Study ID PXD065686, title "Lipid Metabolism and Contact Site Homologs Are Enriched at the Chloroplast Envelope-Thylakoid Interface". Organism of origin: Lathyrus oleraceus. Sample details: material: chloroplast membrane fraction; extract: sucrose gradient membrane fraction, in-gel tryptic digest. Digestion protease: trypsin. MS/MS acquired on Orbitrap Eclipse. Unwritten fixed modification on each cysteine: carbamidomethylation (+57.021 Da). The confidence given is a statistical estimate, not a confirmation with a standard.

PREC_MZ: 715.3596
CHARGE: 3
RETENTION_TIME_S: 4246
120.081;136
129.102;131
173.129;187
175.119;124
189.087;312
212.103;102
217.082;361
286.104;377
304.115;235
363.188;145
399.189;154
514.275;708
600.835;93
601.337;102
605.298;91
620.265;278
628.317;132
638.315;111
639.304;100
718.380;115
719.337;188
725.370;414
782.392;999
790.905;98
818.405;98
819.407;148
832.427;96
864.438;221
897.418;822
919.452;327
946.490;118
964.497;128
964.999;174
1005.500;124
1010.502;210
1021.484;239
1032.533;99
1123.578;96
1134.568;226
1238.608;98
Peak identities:
- 175.119: y1+
- 514.275: y4+
- 628.317: y5+
- 725.370: y6+
- 363.188: y6++
- 782.392: y7+
- 897.418: y8+
- 1010.502: y9+
- 1123.578: y10+
- 1238.608: y11+
- 790.905: y14++
- 964.497: y17++
- 217.082: b2+
- 304.115: b3+
- 1021.484: b9+
- 1134.568: b10+
- 286.104: b3-H2O+
- 399.189: b4-H2O+
- 189.087: a2+
- 212.103: PN internal
- 120.081: Imm-F
- 964.999: y17++ iso1
Rank 1: SESIFVDKN(deam)LIDGPNPNQR, 98%
Modified residues: deamidation on N9
Calculated mass: 2143.0546 Da
Precursor mass error: +1.1 ppm
Explained intensity: 71%
Backbone bonds with an ion: 12 of 18
From protein: Translocase of chloroplast 34 (TOC34, Q41009)
Species: Pisum sativum
Observed mass: 2143.057 Da